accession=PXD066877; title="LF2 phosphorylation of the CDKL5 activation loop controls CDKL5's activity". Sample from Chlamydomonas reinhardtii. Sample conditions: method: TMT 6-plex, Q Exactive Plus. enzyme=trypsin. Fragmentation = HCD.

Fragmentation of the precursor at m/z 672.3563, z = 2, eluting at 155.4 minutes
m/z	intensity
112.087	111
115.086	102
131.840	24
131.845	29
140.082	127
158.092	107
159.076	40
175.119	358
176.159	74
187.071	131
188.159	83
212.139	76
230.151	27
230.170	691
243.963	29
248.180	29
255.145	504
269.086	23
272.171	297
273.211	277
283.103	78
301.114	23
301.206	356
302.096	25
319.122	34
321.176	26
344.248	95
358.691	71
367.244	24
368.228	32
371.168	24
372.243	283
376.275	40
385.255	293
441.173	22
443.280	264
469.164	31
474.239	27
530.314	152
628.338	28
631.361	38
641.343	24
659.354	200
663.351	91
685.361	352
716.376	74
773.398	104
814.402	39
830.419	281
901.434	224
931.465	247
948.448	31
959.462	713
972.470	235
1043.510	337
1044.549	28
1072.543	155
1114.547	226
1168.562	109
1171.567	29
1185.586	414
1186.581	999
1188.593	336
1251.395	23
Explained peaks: 175.119 [y1+], 272.171 [y2+], 385.255 [y3+], 628.338 [y6+], 685.361 [y7+], 814.402 [y8+], 901.434 [y9+], 972.470 [y10+], 1043.510 [y11+], 301.206 [b1+], 372.243 [b2+], 443.280 [b3+], 530.314 [b4+], 659.354 [b5+], 716.376 [b6+], 773.398 [b7+], 830.419 [b8+], 959.462 [b9+], 1072.543 [b10+], 158.092 [y1-NH3+], 255.145 [y2-NH3+], 367.244 [y3-H2O+], 368.228 [y3-NH3+], 641.343 [b5-H2O+], 273.211 [a1+], 344.248 [a2+], 631.361 [a5+], 931.465 [a9+], 1044.549 [a10+], 663.351 [p-H2O++], 159.076 [internal AS], 187.071 [internal EG], 301.114 [internal EGGG], 112.087 [imm. R-NH3], 230.170 [whole tag]
Candidate sequences:
1. [TMT6plex]-AAASEGGGELPR	near certain
Chemical formula: C53[13C]4H95N16[15N]O20; Monoisotopic mass: 1342.7044 Da; Share of listed intensity explained: 69%; Bonds covered: 11 of 11; Species: Chlamydomonas reinhardtii; Residues the ladder does not order: none